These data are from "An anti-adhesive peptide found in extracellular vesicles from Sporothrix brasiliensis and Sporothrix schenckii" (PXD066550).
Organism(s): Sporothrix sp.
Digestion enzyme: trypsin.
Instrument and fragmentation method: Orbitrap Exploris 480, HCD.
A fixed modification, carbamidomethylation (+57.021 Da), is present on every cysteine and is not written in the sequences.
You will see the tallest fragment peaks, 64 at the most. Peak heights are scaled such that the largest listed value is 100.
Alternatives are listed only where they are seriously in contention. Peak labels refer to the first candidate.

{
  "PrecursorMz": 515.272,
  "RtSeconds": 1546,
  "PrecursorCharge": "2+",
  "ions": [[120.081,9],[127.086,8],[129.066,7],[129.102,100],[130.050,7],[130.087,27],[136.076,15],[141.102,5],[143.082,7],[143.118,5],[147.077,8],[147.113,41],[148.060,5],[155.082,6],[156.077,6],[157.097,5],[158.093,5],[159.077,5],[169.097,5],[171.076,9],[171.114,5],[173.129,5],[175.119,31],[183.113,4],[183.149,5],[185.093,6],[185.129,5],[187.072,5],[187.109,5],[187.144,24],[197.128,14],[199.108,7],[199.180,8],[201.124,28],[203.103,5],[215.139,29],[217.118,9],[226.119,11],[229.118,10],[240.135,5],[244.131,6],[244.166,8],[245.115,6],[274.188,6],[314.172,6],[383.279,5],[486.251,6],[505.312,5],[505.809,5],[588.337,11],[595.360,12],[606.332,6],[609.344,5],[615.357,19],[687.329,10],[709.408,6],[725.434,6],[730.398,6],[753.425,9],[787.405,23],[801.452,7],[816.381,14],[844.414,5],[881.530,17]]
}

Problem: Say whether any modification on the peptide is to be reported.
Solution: Nope.

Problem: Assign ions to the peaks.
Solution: y1 (175.12), y5 (615.36), y6 (730.40), y7 (787.41), y1-NH3 (158.09), a2 (215.14)

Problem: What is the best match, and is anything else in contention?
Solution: EIGDAQQIR 99%

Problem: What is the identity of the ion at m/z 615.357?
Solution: m/z 615.357 is labelled y5, which refers to the last 5 residues (AQQIR), charge 1+.